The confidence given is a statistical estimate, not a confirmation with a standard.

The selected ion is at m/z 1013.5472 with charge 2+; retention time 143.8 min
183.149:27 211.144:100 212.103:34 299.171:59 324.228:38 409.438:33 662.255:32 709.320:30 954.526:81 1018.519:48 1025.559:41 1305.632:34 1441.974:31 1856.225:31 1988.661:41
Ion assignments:
709.320	y7
1018.519	y10
1305.632	y13
299.171	b3
954.526	y10-CH4SO
1025.559	y11-CH4SO
324.228	int PLL
Peptide call: QAVPLLVSEAPIVGTGM(ox)EAK
Certainty: tentative

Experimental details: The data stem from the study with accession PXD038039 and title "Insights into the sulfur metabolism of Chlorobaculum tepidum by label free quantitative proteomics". Source organism: Chlorobaculum tepidum TLS. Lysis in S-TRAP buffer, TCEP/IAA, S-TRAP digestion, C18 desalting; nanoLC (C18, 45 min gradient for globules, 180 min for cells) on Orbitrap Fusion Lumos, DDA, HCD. Sample details: material: whole cell lysate; time: 40 hours post incubation. Digestion was done with trypsin. Precursor fragmentation: HCD.